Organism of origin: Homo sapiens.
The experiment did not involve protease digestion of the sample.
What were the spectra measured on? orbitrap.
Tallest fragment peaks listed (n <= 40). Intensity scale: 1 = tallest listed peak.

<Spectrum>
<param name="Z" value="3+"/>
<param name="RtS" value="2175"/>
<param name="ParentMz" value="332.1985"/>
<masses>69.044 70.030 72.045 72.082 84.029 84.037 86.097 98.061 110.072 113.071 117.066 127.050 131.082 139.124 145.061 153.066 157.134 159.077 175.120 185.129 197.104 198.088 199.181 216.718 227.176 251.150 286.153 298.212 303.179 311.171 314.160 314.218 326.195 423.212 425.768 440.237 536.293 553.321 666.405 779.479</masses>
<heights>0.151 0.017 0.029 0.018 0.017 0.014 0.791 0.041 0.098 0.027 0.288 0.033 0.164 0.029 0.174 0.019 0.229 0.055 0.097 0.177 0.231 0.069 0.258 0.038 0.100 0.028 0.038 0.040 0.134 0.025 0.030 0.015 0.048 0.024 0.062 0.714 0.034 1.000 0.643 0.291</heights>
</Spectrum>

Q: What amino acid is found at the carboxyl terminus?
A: Arginine [R].

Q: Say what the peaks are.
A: 86.097 = imm. L/I, 110.072 = imm. H, 117.066 = a2, 127.050 = b2-H2O, 131.082 = internal-SA-CO, 145.061 = b2, 157.134 = internal-AL-CO, 159.077 = internal-SA, 175.120 = y1, 185.129 = internal-AL, 198.088 = b3-H2O, 199.181 = internal-LI-CO, 227.176 = internal-LI, 251.150 = internal-LH, 286.153 = y2-NH3, 298.212 = internal-ALI, 303.179 = y2, 311.171 = b4-H2O, 326.195 = precursor-H2O³⁺, 423.212 = y3-NH3, 425.768 = y7²⁺, 440.237 = y3, 536.293 = y4-NH3, 553.321 = y4, 666.405 = y5

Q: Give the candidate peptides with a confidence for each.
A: GSALILHQR (99%)

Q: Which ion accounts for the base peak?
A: The identity of the m/z 553.321 peak is y4: the last 4 residues (LHQR), charge 1+.